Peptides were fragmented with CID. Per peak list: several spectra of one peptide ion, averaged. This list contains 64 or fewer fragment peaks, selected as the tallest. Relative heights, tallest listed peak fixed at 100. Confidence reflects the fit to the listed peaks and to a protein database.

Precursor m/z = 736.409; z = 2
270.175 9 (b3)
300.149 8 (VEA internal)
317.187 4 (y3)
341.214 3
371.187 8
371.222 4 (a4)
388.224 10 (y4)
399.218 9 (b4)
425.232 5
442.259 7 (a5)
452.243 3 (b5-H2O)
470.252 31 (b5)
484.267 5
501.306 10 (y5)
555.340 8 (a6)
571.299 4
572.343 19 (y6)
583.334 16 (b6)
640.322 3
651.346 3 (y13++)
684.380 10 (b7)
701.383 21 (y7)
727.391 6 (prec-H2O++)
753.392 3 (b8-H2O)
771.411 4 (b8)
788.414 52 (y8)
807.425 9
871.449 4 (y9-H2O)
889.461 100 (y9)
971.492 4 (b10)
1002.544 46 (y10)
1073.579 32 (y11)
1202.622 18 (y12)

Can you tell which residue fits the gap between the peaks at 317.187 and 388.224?
The separation is 71.037, consistent with alanine (A) at residue mass 71.037.

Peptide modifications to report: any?
None to report.

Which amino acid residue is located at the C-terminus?
R = arginine.

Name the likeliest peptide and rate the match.
GLVEAITSEALAAAR, 99%